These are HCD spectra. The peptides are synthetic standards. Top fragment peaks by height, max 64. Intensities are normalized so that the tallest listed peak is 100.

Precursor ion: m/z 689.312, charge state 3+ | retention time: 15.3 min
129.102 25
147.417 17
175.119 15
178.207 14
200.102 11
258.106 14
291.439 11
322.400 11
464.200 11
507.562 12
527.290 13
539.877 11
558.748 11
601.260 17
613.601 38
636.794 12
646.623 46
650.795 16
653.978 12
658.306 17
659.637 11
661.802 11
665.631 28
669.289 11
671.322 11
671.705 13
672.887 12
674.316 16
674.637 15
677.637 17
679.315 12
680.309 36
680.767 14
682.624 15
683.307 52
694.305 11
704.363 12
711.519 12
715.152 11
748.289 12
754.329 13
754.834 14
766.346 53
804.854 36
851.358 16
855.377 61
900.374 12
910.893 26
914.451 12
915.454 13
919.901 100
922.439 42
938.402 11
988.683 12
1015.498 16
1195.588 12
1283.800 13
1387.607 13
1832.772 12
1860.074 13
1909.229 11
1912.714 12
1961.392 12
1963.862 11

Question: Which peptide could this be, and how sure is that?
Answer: AGVETTC(cam)KC(cam)HGVSGSC(cam)TVR
Probability: 99%
Close rivals: none

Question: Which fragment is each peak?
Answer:
m/z 175.119: y1
m/z 601.260: b11 2+
m/z 613.601: y16 3+
m/z 646.623: y17 3+
m/z 650.795: b12 2+
m/z 665.631: y18 3+
m/z 674.316: y12 2+
m/z 679.315: y6
m/z 683.307: precursor-H2O 3+
m/z 694.305: b13 2+
m/z 754.329: y13 2+
m/z 754.834: y13 2+ isotope
m/z 766.346: y7
m/z 804.854: y14 2+
m/z 855.377: y15 2+
m/z 910.893: y16-H2O 2+
m/z 919.901: y16 2+
m/z 922.439: y9
m/z 1387.607: b13